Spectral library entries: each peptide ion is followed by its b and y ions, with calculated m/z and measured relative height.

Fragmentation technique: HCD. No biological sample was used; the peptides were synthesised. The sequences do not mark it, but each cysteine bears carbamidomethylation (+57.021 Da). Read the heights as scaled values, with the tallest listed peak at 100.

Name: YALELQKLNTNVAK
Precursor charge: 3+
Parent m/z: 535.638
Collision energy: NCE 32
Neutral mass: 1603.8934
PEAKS
147.11:20 <y1>
218.15:30 <y2>
235.11:79 <b2>
317.22:7 <y3>
348.19:8 <b3>
431.26:6 <y4>
444.27:12 <y8++>
477.23:6 <b4>
508.30:11 <y9++>
532.31:14 <y5>
564.84:54 <y10++>
587.83:1 <b10++>
590.32:1 <b5>
629.36:55 <y11++>
646.35:37 <y6>
685.90:100 <y12++>
718.38:1 <b6>
721.42:66 <y13++>
759.44:49 <y7>
846.47:1 <b7>
887.53:46 <y8>
1015.59:16 <y9>
1128.67:9 <y10>
1257.72:2 <y11>

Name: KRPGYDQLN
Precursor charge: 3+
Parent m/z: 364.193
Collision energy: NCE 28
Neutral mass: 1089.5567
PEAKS
133.06:100 <y1>
246.14:2 <y2>
285.20:10 <b2>
301.67:3 <b5++>
359.19:29 <b6++>
423.22:25 <b7++>
439.28:2 <b4>
479.76:4 <b8++>
602.34:5 <b5>
717.37:33 <b6>
845.43:23 <b7>

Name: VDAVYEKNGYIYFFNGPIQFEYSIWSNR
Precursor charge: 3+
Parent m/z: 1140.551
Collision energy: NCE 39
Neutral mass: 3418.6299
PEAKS
175.12:52 <y1>
215.10:46 <b2>
286.14:100 <b3>
289.16:16 <y2>
376.19:37 <y3>
385.21:27 <b4>
562.27:75 <y4>
675.36:21 <y5>
762.39:48 <y6>
805.41:13 <b7>
925.45:63 <y7>
976.47:9 <b9>
1054.50:47 <y8>
1139.54:20 <b10>
1201.56:69 <y9>
1252.62:13 <b11>
1329.62:40 <y10>
1329.63:40 <b22++>
1539.76:20 <y12>
1596.78:14 <y13>